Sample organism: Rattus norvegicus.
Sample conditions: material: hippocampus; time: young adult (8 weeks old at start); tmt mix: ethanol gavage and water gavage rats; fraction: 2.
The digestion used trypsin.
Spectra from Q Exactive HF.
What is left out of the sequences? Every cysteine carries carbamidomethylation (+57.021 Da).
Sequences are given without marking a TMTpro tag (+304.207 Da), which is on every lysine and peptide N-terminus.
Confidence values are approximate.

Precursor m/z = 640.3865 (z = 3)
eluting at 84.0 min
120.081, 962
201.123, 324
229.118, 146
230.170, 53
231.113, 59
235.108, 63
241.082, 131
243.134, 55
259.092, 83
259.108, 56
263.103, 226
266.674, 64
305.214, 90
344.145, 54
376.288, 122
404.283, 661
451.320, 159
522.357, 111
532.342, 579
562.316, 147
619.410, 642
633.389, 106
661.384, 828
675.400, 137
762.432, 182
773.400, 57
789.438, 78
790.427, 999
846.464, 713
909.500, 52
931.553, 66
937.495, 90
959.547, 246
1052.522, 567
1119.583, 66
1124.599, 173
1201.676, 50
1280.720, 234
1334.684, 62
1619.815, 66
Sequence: EQINGIIEVPAK [0.99]
Mods: only the fixed ones
Monoisotopic mass: 1918.1385 Da
Mass error: -0.4 ppm
Share of listed intensity explained: 26%
Taxon: Rattus norvegicus
Ions assigned: 451.320: y1 | 522.357: y2 | 619.410: y3 | 562.316: b2 | 675.400: b3 | 789.438: b4 | 846.464: b5 | 959.547: b6 | 1201.676: b8 | 931.553: a6 | 305.214: tag ion